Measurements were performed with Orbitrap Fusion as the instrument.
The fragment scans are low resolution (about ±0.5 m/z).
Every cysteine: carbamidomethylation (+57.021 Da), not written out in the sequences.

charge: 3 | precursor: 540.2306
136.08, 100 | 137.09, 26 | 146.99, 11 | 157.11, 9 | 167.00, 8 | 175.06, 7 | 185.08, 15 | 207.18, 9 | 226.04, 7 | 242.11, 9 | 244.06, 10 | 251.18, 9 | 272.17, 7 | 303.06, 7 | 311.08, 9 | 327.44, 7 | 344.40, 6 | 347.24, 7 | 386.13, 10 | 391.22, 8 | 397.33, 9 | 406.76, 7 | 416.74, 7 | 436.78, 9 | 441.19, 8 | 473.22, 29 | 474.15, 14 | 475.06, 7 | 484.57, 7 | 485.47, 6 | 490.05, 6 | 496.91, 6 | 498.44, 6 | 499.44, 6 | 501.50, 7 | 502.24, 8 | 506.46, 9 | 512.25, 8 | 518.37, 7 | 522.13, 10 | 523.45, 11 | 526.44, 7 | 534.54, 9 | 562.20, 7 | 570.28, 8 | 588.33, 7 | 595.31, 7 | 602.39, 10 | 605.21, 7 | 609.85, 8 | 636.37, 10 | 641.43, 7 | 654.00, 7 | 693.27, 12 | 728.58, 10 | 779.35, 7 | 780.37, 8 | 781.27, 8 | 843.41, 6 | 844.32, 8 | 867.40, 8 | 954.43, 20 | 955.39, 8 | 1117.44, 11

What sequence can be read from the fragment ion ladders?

The precursor has m/z 540.2306 and charge 3+, which gives a neutral mass of 1617.670 Da.

From a start of water plus a proton (19.018), the y ions read from the C-terminal end:
y? 185.08: +166.06 = an unassigned stretch
y? 272.17: +87.09 = S
y? 386.13: +113.96 = N
y? 473.22: +87.09 = S
y? 636.37: +163.15 = Y
y? 693.27: +56.90 = G
y? 780.37: +87.10 = S
y? 867.40: +87.03 = S
y? 954.43: +87.03 = S
y? 1117.44: +163.01 = Y
Taking the last y ion from MH+ leaves 501.24 = an unassigned stretch

Combined: (501.24 Da)YSSSGYSNS(166.06 Da). These steps give only the mass of each gap.

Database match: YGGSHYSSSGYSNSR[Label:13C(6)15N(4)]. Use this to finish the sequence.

501.24: YGGSH, 501.197 by calculation
166.06: R[Label:13C(6)15N(4)], 166.109 by calculation
The peptide's calculated mass is 1617.668 Da.

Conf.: 0.99
Fragment annotation:
136.08 imm(Y)
185.08 y1
272.17 y2
386.13 y3
473.22 y4
502.24 b5
534.54 precursor-H2O^3
636.37 y5
693.27 y6
728.58 y14^2
780.37 y7
867.40 y8
954.43 y9
955.39 y9 iso1
1117.44 y10